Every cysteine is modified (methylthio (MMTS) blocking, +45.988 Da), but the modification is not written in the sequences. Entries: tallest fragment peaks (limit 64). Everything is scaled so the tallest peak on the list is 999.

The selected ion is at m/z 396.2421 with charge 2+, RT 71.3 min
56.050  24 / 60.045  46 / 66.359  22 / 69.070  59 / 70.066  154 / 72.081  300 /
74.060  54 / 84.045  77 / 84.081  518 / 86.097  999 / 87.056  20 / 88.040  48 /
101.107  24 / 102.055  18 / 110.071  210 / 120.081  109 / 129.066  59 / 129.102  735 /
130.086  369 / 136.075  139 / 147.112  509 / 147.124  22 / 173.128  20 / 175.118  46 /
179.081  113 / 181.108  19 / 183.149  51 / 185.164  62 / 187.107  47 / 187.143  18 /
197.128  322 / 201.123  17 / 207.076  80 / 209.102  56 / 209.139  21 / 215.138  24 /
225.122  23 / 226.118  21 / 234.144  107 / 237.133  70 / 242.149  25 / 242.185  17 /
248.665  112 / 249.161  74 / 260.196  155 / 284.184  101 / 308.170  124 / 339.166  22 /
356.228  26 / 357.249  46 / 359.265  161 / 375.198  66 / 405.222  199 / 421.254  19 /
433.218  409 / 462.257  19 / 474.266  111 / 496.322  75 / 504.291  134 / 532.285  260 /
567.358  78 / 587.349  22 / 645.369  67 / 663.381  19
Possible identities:
* (pyro)-QIAHVLK: 99%
Mass error: -0.6 ppm | Bonds covered: 5 of 6 | Protein: Mannosyl-oligosaccharide glucosidase (CWH41, P53008) | Protein's organism: Saccharomyces cerevisiae | Order not shown by the fragments: Q1-I2
Peak labels: {"immonium L/I": 86.10, "y1-H2O": 129.10, "immonium K-NH3": 84.08, "y1": 147.11, "b4": 433.22, "y1-NH3": 130.09, "a2": 197.13, "immonium V": 72.08, "b5": 532.29, "immonium H": 110.07, "a4": 405.22, "y3": 359.27, "y2": 260.20, "a5": 504.29, "int AHV": 308.17, "y4^2+": 248.67, "y5^2+": 284.18, "y5": 567.36, "a1": 84.05, "y4": 496.32, "int HV": 237.13, "b6": 645.37, "int AH": 209.10, "immonium K": 101.11, "b2": 225.12, "int HV-CO": 209.14, "int AH-CO": 181.11, "int IAHV": 421.25, "y2-H2O": 242.19}

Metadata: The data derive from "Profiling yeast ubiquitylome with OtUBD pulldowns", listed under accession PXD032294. Sampled organism(s): Saccharomyces cerevisiae. Sample conditions: material: whole cell lysate, affinity pulldown eluate; medium: YPD; time: mid-exponential phase. Proteins were cut into peptides with trypsin. Measurements were performed with Q Exactive as the instrument.